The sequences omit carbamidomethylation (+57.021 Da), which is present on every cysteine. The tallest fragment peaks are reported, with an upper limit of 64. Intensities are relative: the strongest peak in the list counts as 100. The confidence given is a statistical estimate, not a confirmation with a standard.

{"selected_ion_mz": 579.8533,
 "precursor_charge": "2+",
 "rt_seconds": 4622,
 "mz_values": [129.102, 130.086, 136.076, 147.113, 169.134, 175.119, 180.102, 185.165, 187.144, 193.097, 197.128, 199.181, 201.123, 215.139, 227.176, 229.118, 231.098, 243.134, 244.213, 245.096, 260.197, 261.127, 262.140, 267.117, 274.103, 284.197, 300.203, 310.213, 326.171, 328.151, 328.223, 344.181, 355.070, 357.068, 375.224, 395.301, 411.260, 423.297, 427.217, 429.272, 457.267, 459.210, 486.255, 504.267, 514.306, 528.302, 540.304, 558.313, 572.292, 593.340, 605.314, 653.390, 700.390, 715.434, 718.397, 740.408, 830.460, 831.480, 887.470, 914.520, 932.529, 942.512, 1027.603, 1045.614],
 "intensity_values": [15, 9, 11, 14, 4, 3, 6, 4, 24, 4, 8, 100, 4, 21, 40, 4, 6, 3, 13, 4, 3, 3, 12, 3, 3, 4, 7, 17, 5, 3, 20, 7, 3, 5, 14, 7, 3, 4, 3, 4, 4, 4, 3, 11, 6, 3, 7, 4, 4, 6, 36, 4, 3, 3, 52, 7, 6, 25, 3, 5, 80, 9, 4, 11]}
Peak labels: 129.102: y1-18, 130.086: y1-17, 147.113: y1, 187.144: int(LT-28), 197.128: int(LT-18), 199.181: a2, 201.123: int(LD-28), 215.139: int(LT), 227.176: b2, 229.118: int(LD), 231.098: int(TE), 243.134: int(EL), 262.140: y2, 310.213: b3-18, 326.171: int(LTE-18), 328.223: b3, 344.181: int(LTE), 375.224: y3, 423.297: b4-18, 429.272: int(TLLT), 457.267: int(LLTE), 459.210: int(TELD), 486.255: y4-18, 504.267: y4, 514.306: y9-18^2+, 605.314: y5, 700.390: y6-18, 718.397: y6, 831.480: y7, 914.520: y8-18, 932.529: y8, 1027.603: y9-18, 1045.614: y9
Best candidate: LLTLLTELDK, probability 0.99
Elemental formula: C53H95N11O17 | Theoretical neutral mass: 1157.6907 Da | Precursor mass error: +1.1 ppm | Intensity explained: 79% | Bonds covered: 9 of 9 | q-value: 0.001

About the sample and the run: The sample comes from Entamoeba histolytica HM-1:IMSS. The sample: strain: HM-1:IMSS; material: trophozoites; genotype: empty vector (pEhEx-HA mock); treatment: DSP crosslinking; medium: BIS medium; extract: anti-HA co-immunoprecipitation eluate. enzyme=trypsin. These spectra were measured on Orbitrap Fusion Lumos.